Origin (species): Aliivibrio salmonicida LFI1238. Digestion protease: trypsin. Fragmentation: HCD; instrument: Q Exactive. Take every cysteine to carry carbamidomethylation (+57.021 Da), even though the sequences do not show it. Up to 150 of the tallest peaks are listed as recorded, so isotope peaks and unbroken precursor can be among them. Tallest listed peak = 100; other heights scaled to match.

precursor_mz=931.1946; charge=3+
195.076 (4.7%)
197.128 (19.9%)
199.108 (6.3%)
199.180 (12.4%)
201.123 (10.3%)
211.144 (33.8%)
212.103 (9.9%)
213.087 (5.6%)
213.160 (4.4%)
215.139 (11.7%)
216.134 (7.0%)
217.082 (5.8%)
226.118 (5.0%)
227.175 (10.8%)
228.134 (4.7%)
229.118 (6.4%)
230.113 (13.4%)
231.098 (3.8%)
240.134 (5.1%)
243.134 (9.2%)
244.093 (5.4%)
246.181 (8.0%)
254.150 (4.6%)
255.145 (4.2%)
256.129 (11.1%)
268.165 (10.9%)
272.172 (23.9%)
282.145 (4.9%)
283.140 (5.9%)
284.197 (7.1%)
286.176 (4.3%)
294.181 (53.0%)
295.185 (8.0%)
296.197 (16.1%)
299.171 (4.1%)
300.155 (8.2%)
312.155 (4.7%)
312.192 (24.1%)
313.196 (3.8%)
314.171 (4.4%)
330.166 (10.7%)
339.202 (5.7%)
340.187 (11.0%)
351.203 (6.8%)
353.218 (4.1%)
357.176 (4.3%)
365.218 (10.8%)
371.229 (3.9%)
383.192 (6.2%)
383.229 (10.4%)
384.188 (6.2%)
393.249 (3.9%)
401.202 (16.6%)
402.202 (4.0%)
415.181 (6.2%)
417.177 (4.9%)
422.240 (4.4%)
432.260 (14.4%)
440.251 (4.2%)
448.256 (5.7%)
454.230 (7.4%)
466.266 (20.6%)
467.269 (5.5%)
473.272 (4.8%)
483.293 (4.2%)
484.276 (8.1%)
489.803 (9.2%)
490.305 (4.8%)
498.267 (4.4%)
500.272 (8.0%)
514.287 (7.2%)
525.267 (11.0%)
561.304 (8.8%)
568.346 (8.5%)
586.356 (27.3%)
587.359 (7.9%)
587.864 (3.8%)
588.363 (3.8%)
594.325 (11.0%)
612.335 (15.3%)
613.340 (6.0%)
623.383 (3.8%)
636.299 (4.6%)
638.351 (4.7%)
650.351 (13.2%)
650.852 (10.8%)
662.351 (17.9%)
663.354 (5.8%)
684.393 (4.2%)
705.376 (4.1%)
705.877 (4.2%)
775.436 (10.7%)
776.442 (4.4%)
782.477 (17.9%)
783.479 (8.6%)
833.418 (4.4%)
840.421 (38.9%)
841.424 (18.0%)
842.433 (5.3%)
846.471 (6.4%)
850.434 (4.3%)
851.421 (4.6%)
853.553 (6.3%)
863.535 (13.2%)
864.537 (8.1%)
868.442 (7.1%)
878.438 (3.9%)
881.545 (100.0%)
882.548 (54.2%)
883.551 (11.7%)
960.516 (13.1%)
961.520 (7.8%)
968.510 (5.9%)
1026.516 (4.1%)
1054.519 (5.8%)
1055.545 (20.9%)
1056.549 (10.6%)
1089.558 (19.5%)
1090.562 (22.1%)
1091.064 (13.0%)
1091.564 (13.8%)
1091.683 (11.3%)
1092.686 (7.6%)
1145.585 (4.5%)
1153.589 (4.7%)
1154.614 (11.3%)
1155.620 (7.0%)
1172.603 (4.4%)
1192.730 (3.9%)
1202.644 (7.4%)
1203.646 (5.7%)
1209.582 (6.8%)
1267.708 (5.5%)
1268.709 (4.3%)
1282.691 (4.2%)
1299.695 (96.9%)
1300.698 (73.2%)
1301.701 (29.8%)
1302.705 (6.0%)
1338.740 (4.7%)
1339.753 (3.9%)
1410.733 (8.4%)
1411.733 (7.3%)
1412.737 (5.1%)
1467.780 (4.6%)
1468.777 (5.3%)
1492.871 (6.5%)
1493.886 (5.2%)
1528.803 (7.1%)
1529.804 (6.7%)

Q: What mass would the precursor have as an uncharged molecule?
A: By the relation M = (m/z − 1.00728) × 3, M is 2790.562 Da.

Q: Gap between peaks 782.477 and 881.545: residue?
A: Here the gap is 99.068, a match for valine (V) with its residue mass of 99.068.

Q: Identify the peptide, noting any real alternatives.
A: KSIGSLPVVPLTATQPIENALTEWVK
Match probability: 0.99

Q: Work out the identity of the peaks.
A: internal-PV (197.128), b2-NH3 (199.108), internal-SI (201.123), internal-LP (211.144), internal-TQ-H2O (212.103), internal-TE-H2O (213.087), internal-LT (215.139), b2 (216.134), internal-QP (226.118), b5-H2O²⁺ (228.134), internal-TQ (230.113), internal-TE (231.098), internal-IE (243.134), internal-EN (244.093), y2 (246.181), internal-LTA-H2O (268.165), internal-LTA (286.176), internal-PVV (296.197), internal-NAL (299.171), b3-NH3 (312.192), b3-NH3 iso1 (313.196), internal-QPI (339.202), internal-PIE (340.187), internal-IEN (357.176), internal-IGSL (371.229), b8-NH3²⁺ (383.229), internal-PVVP (393.249), internal-TEW (417.177), y3 (432.260), internal-TQPI (440.251), internal-PIEN (454.230), b5 (473.272), internal-PLTAT (484.276), b10²⁺ (489.803), b10²⁺ iso1 (490.305), internal-PIENA (525.267), y4 (561.304), b6-H2O (568.346), b6 (586.356), b6 iso1 (587.359), b6 iso2 (588.363), internal-PLTATQ (612.335), internal-PLTATQ iso1 (613.340), b13-H2O²⁺ (623.383), internal-PIENAL (638.351), y11²⁺ (650.351), y11²⁺ iso1 (650.852), y5 (662.351), y5 iso1 (663.354), y12-H2O²⁺ (705.376), y12-H2O²⁺ iso1 (705.877), y6 (775.436), y6 iso1 (776.442), b8 (782.477), b8 iso1 (783.479), y7 (846.471), a9 (853.553), b9-H2O (863.535), b9-H2O iso1 (864.537), b9 (881.545), b9 iso1 (882.548), b9 iso2 (883.551), y8 (960.516), y8 iso1 (961.520), y9 (1089.558), y9 iso1 (1090.562), y9 iso2 (1091.564), b11 (1091.683), b11 iso1 (1092.686), b12 (1192.730), y10 (1202.644), y10 iso1 (1203.646), y11 (1299.695), y11 iso1 (1300.698), y11 iso2 (1301.701), y11 iso3 (1302.705), y12-NH3 (1410.733), y12-NH3 iso1 (1411.733), y12-NH3 iso2 (1412.737), b15 (1492.871), b15 iso1 (1493.886), y13 (1528.803), y13 iso1 (1529.804)

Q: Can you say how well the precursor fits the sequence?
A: By calculation the m/z is 931.1917, which means an error of +3.2 ppm.

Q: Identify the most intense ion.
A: m/z 881.545, ion b9, the first 9 residues (KSIGSLPVV), charge 1+.